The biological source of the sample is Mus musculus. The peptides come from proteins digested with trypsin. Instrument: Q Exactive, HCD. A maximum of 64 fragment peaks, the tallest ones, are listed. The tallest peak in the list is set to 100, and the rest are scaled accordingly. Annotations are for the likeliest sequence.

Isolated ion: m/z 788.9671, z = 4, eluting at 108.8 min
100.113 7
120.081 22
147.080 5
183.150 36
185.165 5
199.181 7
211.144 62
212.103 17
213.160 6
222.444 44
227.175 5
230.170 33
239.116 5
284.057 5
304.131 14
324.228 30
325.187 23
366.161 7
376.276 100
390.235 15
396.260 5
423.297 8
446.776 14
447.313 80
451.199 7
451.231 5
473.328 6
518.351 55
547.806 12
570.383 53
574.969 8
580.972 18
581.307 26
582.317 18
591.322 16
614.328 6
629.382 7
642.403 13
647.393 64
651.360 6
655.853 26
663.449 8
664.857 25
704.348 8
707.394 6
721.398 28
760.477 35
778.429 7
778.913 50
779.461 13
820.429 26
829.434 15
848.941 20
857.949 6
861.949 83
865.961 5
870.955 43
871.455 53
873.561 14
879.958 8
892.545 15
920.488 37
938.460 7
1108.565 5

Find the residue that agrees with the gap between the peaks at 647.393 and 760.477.
The residue matching the gap of 113.084 is leucine or isoleucine (L/I), residue mass 113.084.

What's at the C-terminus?
Lysine, symbol K.

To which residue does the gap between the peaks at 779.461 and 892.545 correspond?
The distance between the peaks is 113.084, which fits the residue mass of leucine or isoleucine (L/I), 113.084.

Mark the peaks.
376.276 is y1 +K[TMT6plex], 447.313 is y2 +A, 518.351 is y3 +A, 647.393 is y4 +E, 760.477 is y5 +I, 873.561 is y6 +L, 642.403 is b4, 779.461 is b5 +H, 390.235 is b5^2, 892.545 is b6 +I, 446.776 is b6^2, 547.806 is b8^2 +SD, 591.322 is b9^2 +S, 664.857 is b10^2 +F, 721.398 is b11^2 +L, 778.913 is b12^2 +D, 829.434 is b13^2 +T, 879.958 is b14^2 +T, 629.382 is y4-H2O, 582.317 is b9-H2O^2, 655.853 is b10-H2O^2, 820.429 is b13-H2O^2, 870.955 is b14-H2O^2, 920.488 is b15-H2O^2, 183.150 is int PL-CO, 185.165 is int LV-CO, 199.181 is int II-CO, 211.144 is int PL, 213.160 is int LV, 227.175 is int II, 324.228 is int PLL, 423.297 is int VPLL, 120.081 is Imm-F, 230.170 is intact tag, 871.455 is b14-H2O^2 13C

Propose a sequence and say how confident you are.
[TMT6plex]-AIIDHISDSFLDTTVPLLVLIEAAK[TMT6plex] [90%]

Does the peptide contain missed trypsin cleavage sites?
Zero.